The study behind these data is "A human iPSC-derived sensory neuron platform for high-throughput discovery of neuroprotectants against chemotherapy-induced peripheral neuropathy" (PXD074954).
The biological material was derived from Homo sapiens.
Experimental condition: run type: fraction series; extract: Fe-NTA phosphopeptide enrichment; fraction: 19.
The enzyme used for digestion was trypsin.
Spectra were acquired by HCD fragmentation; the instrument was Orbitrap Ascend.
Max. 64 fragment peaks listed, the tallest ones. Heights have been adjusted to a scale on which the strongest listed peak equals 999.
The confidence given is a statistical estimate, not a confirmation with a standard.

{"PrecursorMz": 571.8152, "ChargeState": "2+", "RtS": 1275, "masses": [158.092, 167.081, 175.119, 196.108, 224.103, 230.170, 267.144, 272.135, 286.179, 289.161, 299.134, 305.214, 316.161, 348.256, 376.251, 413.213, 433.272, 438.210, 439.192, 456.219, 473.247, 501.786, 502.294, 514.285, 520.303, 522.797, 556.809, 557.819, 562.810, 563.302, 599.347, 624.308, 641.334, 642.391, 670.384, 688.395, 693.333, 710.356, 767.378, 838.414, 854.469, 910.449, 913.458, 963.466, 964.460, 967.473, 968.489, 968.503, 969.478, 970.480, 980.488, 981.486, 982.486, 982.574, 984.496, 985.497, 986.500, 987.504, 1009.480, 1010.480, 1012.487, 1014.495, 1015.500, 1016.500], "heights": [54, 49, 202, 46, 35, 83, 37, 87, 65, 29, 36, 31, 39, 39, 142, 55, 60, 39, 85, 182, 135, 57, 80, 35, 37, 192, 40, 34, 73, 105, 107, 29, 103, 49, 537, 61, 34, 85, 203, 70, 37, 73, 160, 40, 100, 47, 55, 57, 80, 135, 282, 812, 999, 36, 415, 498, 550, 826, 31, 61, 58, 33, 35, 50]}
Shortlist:
  [+304.2071]-AGS[-18.0106]PAPSNR	very likely
Molecular formula: C42[13C]7H80N14[15N]2O15 | Monoisotopic mass: 1141.6165 Da | Precursor mass error: -0.5 ppm | Matched intensity: 28% | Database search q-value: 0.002 | Source protein: Histone-lysine N-methyltransferase SETD2 (SETD2, Q9BYW2) | Residues: 612-620
Assigned peaks:
670.384  b5
767.378  y8
175.119  y1
456.219  y4-NH3
376.251  b1
473.247  y4
599.347  b4
563.302  prec-NH3++
641.334  y6
272.135  y2-NH3
710.356  y7
502.294  b3
562.810  prec-H2O++
433.272  b2
968.503  b8
158.092  y1-NH3
642.391  a5
348.256  a1
854.469  b7
299.134  internal PSN
224.103  internal GS[-18.0106]P
693.333  y7-NH3
305.214  cleaved tag
624.308  y6-NH3
289.161  y2